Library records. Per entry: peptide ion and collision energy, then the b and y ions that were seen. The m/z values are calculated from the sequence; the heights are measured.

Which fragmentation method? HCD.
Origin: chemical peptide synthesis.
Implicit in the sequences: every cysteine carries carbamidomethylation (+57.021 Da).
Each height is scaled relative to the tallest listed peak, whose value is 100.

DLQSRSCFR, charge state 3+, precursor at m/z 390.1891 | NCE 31
1. [175.119,10] = y1
2. [229.118,5] = b2
3. [322.187,6] = y2
4. [363.179,3] = y5^2+
5. [406.695,43] = y6^2+
6. [444.209,1] = b4
7. [470.725,100] = y7^2+
8. [482.218,6] = y3
9. [527.267,5] = y8^2+
10. [569.250,15] = y4

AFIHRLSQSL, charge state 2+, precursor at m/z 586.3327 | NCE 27
1. [110.071,8] = imm H
2. [132.102,19] = y1
3. [219.113,46] = b2
4. [219.134,22] = y2
5. [347.193,9] = y3
6. [413.240,7] = b7^2+
7. [420.738,43] = y7^2+
8. [469.256,16] = b4
9. [477.269,100] = b8^2+
10. [520.785,79] = b9^2+
11. [550.814,18] = y9^2+
12. [625.357,18] = b5
13. [703.410,37] = y6
14. [738.441,20] = b6
15. [825.473,21] = b7
16. [840.469,90] = y7
17. [953.532,62] = b8

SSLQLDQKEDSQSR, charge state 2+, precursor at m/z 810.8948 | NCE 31
1. [175.119,11] = y1
2. [288.155,17] = b3
3. [416.214,39] = b4
4. [477.242,61] = y4
5. [529.298,17] = b5
6. [592.269,33] = y5
7. [603.291,17] = y10^2+
8. [644.325,17] = b6
9. [667.321,33] = y11^2+
10. [721.311,50] = y6
11. [723.863,50] = y12^2+
12. [767.379,11] = y13^2+
13. [849.406,50] = y7
14. [977.465,56] = y8
15. [1092.492,100] = y9
16. [1144.548,22] = b10
17. [1205.576,61] = y10
18. [1333.634,17] = y11

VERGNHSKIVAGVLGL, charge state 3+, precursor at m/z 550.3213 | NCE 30
1. [132.102,35] = y1
2. [189.123,69] = y2
3. [229.118,2] = b2
4. [302.207,13] = y3
5. [347.175,2] = b6^2+
6. [385.219,1] = b3
7. [454.738,4] = b8^2+
8. [511.281,8] = b9^2+
9. [560.815,10] = b10^2+
10. [596.333,8] = b11^2+
11. [624.844,45] = b12^2+
12. [674.378,100] = b13^2+
13. [693.343,10] = b6
14. [730.920,27] = b14^2+
15. [759.431,16] = b15^2+
16. [780.375,5] = b7
17. [908.470,1] = b8
18. [1021.554,2] = b9
19. [1120.622,1] = b10

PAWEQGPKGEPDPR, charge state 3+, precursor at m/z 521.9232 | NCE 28
1. [169.097,8] = b2
2. [175.119,3] = y1
3. [272.172,100] = y2
4. [355.176,3] = b3
5. [484.219,3] = b4
6. [540.759,10] = b10^2+
7. [612.278,2] = b5
8. [646.799,36] = b12^2+
9. [670.315,1] = y6
10. [698.336,3] = y12^2+
11. [733.855,3] = y13^2+
12. [1080.511,2] = b10

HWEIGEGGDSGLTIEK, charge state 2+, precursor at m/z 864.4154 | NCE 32
1. [147.113,24] = y1
2. [276.155,28] = y2
3. [324.146,100] = b2
4. [389.239,13] = y3
5. [453.188,35] = b3
6. [490.287,28] = y4
7. [566.272,27] = b4
8. [660.393,10] = y6
9. [747.425,20] = y7
10. [752.336,12] = b6
11. [862.452,7] = y8
12. [866.379,5] = b8
13. [976.495,20] = y10
14. [981.406,9] = b9
15. [1068.438,8] = b10
16. [1105.537,9] = y11
17. [1125.460,22] = b11
18. [1162.559,35] = y12
19. [1238.544,7] = b12
20. [1275.643,23] = y13
21. [1339.591,10] = b13
22. [1404.685,27] = y14
23. [1590.765,10] = y15

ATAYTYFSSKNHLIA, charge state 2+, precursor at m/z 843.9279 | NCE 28
1. [173.092,11] = b2
2. [203.139,6] = y2
3. [244.129,13] = b3
4. [316.223,3] = y3
5. [407.193,14] = b4
6. [453.282,7] = y4
7. [508.240,17] = b5
8. [508.780,2] = y9^2+
9. [567.325,6] = y5
10. [590.311,3] = y10^2+
11. [640.835,11] = y11^2+
12. [671.304,8] = b6
13. [686.320,96] = b12^2+
14. [695.420,5] = y6
15. [722.367,14] = y12^2+
16. [742.862,100] = b13^2+
17. [757.886,11] = y13^2+
18. [782.452,12] = y7
19. [799.404,50] = b14^2+
20. [808.409,7] = y14^2+
21. [818.372,3] = b7
22. [869.484,30] = y8
23. [905.404,2] = b8
24. [1016.552,33] = y9
25. [1120.531,2] = b10
26. [1179.616,27] = y10
27. [1234.574,9] = b11
28. [1280.663,24] = y11
29. [1371.633,7] = b12
30. [1443.727,5] = y12
31. [1484.717,2] = b13
32. [1514.764,3] = y13

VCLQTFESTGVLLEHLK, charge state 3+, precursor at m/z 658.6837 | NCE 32
1. [147.113,15] = y1
2. [260.106,100] = b2
3. [260.197,13] = y2
4. [373.190,19] = b3
5. [376.737,12] = y6^2+
6. [397.256,41] = y3
7. [454.782,6] = y8^2+
8. [501.249,8] = b4
9. [505.306,11] = y9^2+
10. [526.298,35] = y4
11. [602.297,14] = b5
12. [639.382,56] = y5
13. [737.401,16] = y13^2+
14. [749.365,8] = b6
15. [752.466,89] = y6
16. [801.430,15] = y14^2+
17. [851.535,21] = y7
18. [857.972,19] = y15^2+
19. [878.408,8] = b7
20. [908.556,66] = y8
21. [937.988,10] = y16^2+
22. [1009.604,27] = y9
23. [1096.636,54] = y10
24. [1123.509,6] = b10
25. [1225.679,33] = y11
26. [1372.747,13] = y12
27. [1473.795,20] = y13

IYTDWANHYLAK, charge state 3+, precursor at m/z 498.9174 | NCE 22
1. [147.113,2] = y1
2. [218.150,2] = y2
3. [277.155,15] = b2
4. [331.234,1] = y3
5. [494.297,2] = y4
6. [501.761,12] = y8^2+
7. [559.275,7] = y9^2+
8. [609.799,100] = y10^2+
9. [631.356,1] = y5
10. [691.330,55] = y11^2+
11. [745.399,2] = y6
12. [816.436,3] = y7
13. [1002.516,1] = y8

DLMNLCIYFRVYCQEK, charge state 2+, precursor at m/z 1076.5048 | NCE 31
1. [147.113,22] = y1
2. [229.118,61] = b2
3. [276.155,15] = y2
4. [360.159,31] = b3
5. [404.214,10] = y3
6. [474.202,38] = b4
7. [564.245,31] = y4
8. [587.286,41] = b5
9. [703.350,9] = y10^2+
10. [727.308,20] = y5
11. [783.366,22] = y11^2+
12. [826.376,9] = y6
13. [839.908,17] = y12^2+
14. [896.929,45] = y13^2+
15. [962.449,56] = y14^2+
16. [982.477,25] = y7
17. [1018.991,23] = y15^2+
18. [1129.546,37] = y8
19. [1292.609,84] = y9
20. [1326.633,13] = b10
21. [1405.693,53] = y10
22. [1425.702,10] = b11
23. [1565.724,100] = y11
24. [1588.765,28] = b12
25. [1678.808,36] = y12
26. [1792.851,27] = y13
27. [1876.854,7] = b14

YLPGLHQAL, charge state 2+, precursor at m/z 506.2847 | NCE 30
1. [132.102,4] = y1
2. [203.139,3] = y2
3. [277.155,17] = b2
4. [331.198,2] = y3
5. [368.211,100] = y7^2+
6. [405.219,11] = b7^2+
7. [468.257,6] = y4
8. [581.341,2] = y5
9. [638.362,6] = y6
10. [735.415,78] = y7

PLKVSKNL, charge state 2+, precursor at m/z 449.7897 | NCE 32
1. [132.102,22] = y1
2. [211.144,58] = b2
3. [246.145,16] = y2
4. [327.221,18] = b6^2+
5. [339.239,15] = b3
6. [344.721,18] = y6^2+
7. [374.240,15] = y3
8. [384.242,21] = b7^2+
9. [401.263,11] = y7^2+
10. [438.307,23] = b4
11. [461.272,35] = y4
12. [560.340,39] = y5
13. [688.435,100] = y6
14. [801.519,33] = y7

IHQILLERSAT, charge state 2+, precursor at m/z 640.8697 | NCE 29
1. [120.066,7] = y1
2. [251.150,87] = b2
3. [379.209,47] = b3
4. [434.236,7] = y4
5. [492.293,14] = b4
6. [545.822,3] = b9^2+
7. [563.278,9] = y5
8. [581.341,11] = b10^2+
9. [584.328,64] = y10^2+
10. [605.377,5] = b5
11. [676.362,16] = y6
12. [789.446,34] = y7
13. [902.531,43] = y8
14. [1030.589,100] = y9

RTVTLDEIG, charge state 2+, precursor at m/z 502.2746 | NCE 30
1. [189.123,14] = y2
2. [343.695,2] = b6^2+
3. [357.224,4] = b3
4. [408.217,2] = b7^2+
5. [458.272,6] = b4
6. [571.356,13] = b5
7. [686.383,28] = b6
8. [815.426,100] = b7